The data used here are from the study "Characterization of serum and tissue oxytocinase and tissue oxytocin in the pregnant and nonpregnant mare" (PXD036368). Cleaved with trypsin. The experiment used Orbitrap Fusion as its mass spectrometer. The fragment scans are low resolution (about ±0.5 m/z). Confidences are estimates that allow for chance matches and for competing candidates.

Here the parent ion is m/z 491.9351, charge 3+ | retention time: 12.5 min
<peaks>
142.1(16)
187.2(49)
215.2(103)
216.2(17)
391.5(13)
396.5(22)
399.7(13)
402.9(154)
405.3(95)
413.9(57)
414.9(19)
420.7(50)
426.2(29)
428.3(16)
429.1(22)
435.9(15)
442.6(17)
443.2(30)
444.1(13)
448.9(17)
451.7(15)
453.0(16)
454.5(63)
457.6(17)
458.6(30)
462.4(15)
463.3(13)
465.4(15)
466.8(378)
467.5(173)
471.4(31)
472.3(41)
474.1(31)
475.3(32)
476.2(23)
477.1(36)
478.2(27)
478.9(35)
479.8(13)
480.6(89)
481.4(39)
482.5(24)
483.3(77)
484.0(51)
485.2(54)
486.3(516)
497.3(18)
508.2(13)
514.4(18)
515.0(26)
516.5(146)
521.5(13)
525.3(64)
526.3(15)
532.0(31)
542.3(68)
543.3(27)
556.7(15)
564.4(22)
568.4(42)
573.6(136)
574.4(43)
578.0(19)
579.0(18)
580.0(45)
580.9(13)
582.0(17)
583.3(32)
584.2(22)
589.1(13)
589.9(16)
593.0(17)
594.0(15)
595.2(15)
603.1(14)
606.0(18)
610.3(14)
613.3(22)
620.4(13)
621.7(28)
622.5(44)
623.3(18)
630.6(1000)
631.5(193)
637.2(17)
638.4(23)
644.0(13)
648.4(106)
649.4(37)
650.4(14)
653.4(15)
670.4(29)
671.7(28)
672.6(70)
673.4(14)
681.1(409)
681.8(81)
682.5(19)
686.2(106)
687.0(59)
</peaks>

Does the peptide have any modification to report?
Nope.

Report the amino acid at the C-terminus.
Arginine [R].

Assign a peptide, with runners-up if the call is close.
  ITNNVQRPGFATR - 0.99

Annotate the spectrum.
{"187.2": "a(2)", "215.2": "b(2)", "402.9": "y(7)^2", "443.2": "b(4)", "466.8": "y(8)^2", "486.3": "precursor-H2O^3", "516.5": "y(9)^2", "542.3": "b(5)", "543.3": "b(5)+i", "573.6": "y(10)^2", "630.6": "y(11)^2", "648.4": "y(6)", "649.4": "y(6)+i", "670.4": "b(6)", "681.1": "y(12)^2"}